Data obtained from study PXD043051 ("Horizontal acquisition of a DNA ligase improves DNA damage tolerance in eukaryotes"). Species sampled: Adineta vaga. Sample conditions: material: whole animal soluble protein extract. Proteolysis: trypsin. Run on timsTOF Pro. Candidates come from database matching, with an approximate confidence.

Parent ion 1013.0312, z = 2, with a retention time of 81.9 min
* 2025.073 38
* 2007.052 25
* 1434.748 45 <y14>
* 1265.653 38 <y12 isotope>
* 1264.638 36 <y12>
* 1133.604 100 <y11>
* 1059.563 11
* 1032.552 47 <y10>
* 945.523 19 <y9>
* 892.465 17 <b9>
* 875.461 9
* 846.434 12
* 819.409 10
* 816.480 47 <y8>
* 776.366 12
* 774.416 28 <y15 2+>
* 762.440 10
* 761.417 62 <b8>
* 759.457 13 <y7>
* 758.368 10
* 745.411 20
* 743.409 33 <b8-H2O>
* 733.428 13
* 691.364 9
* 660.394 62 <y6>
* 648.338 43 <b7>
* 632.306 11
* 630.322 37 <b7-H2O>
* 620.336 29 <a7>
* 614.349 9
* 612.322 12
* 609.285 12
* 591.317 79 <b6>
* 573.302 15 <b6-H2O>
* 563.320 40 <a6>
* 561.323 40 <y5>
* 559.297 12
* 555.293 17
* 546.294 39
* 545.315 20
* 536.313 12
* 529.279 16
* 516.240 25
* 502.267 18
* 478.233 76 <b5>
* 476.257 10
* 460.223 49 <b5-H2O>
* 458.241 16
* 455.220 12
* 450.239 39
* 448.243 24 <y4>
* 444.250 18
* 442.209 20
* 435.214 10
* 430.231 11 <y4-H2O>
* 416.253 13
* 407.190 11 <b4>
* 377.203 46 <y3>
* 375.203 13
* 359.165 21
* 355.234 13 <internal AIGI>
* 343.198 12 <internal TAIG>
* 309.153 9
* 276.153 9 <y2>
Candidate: FGTTAIGIMTSEGVVLATEK
How sure: 0.99
Molecular formula: C89H149N21O30S
Error: -1.1 ppm
Share of listed intensity explained: 66%
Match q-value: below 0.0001
Observed mass: 2024.048 Da
Order not shown by the fragments: F1-T4, E19-K20